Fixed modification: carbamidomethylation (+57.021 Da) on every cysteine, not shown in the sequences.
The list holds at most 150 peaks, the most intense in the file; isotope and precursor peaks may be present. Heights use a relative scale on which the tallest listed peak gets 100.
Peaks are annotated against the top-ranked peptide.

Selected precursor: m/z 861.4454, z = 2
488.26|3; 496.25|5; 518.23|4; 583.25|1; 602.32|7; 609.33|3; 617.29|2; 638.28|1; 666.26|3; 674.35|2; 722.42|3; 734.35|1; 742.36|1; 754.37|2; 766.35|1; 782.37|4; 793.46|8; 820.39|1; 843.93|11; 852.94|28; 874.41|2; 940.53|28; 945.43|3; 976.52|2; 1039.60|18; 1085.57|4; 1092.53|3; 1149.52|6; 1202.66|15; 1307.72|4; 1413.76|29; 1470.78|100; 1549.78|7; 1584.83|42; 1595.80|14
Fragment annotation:
496.25,y4
609.33,y5 +L
722.42,y6 +L
793.46,y7 +A
940.53,y8 +F
1039.60,y9 +V
1202.66,y10 +Y
1413.76,y12 +PN
1470.78,y13 +G
1584.83,y14 +N
666.26,b6-NH3
852.94,p-NH3++
Suggested sequence: HNGPNYVFALLTGYR (almost certain, 99%)
Error: +4.5 ppm
Share of listed intensity explained: 76%
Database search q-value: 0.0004

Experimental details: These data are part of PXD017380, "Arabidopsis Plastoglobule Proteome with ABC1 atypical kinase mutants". Sample species: Arabidopsis thaliana. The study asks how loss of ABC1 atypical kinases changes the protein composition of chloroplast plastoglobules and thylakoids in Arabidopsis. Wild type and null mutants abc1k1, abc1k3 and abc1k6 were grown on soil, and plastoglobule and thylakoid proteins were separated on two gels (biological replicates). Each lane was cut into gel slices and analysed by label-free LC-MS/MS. Conditions of this sample: strain: Col-0; time: 2.5 weeks growth; medium: soil, 16 hour photoperiod. Peptides were generated by digestion with trypsin. The mass spectrometer was Q Exactive.